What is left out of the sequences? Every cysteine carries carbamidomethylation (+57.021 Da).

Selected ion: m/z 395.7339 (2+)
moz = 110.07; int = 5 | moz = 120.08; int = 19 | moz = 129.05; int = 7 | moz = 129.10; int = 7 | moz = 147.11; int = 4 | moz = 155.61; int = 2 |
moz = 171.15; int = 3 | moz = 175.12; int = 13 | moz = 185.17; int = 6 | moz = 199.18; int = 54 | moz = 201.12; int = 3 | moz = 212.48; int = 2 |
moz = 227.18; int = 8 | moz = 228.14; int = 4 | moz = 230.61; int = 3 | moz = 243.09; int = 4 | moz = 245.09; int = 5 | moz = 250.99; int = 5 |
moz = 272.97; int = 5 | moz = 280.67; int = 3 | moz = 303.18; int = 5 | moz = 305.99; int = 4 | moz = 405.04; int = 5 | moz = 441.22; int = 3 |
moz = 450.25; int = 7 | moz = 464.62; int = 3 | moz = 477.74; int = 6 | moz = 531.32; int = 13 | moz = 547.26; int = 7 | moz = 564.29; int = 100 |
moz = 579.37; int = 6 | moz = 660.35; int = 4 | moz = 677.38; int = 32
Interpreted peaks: 175.12 [y1+], 303.18 [y2+], 450.25 [y3+], 564.29 [y4+], 677.38 [y5+], 227.18 [b2+], 547.26 [y4-NH3+], 660.35 [y5-NH3+], 199.18 [a2+], 228.14 [int(LN)], 120.08 [imm. F]
First choice: LLNFQR (prob. 70%); else IINFQR (prob. 30%)
The I/L forms fit the peaks equally well.
Precursor neutral mass: 789.453 Da

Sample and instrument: The sample comes from Homo sapiens. Protease used: trypsin. Fragmentation: HCD.